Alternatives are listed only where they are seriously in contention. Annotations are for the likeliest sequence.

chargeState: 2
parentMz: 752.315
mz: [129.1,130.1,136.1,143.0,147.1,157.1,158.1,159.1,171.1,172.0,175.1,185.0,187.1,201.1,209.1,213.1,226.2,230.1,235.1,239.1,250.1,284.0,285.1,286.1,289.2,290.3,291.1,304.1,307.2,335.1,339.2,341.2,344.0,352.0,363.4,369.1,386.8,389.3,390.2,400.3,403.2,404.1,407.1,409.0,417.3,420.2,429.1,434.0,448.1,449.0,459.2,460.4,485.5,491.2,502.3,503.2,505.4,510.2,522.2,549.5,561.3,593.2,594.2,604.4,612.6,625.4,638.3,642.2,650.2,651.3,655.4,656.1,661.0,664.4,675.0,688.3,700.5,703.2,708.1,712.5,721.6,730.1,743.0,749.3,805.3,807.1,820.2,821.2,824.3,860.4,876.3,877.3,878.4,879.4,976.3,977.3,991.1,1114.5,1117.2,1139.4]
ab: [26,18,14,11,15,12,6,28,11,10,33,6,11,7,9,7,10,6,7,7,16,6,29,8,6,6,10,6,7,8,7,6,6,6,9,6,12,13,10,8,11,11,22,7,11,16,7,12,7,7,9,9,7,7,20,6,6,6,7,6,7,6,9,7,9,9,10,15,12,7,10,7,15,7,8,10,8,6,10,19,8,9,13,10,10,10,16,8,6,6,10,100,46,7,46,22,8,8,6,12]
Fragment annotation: {"y1": 175.1, "y2": 304.1, "y3": 407.1, "y4": 522.2, "y5": 650.2, "y6": 749.3, "y7": 820.2, "y8": 877.3, "y9": 976.3, "b2": 171.1, "b3": 285.1, "y1-H2O": 157.1, "y8-NH3": 860.4, "b4-H2O": 510.2, "a2": 143.0, "y5 iso1": 651.3, "y7 iso1": 821.2, "y8 iso1": 878.4, "y9 iso1": 977.3}
Likeliest peptide: LGNY(+79.97)VGAVQDCER
Estimated confidence: good
PTMs: phosphorylation on Y4; Formula: C59H95N18O24PS; Theoretical neutral mass: 1502.6225 Da; Bond coverage: 11 of 12; Protein match: Small glutamine-rich tetratricopeptide repeat-containing protein alpha (Sgta, Q8BJU0); Location: 139-151; Organism: Mus musculus; Observed mass: 1502.615 Da

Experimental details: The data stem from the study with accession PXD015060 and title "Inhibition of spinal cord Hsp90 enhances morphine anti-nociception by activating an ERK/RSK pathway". This one is from Mus musculus. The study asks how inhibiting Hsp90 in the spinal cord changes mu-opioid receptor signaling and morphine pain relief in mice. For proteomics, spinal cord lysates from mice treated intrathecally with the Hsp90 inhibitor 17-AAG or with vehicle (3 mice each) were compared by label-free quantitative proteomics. Tandem mass spectra were obtained on Orbitrap Fusion Lumos. Fragment masses are of low resolution, good to about 0.5 m/z.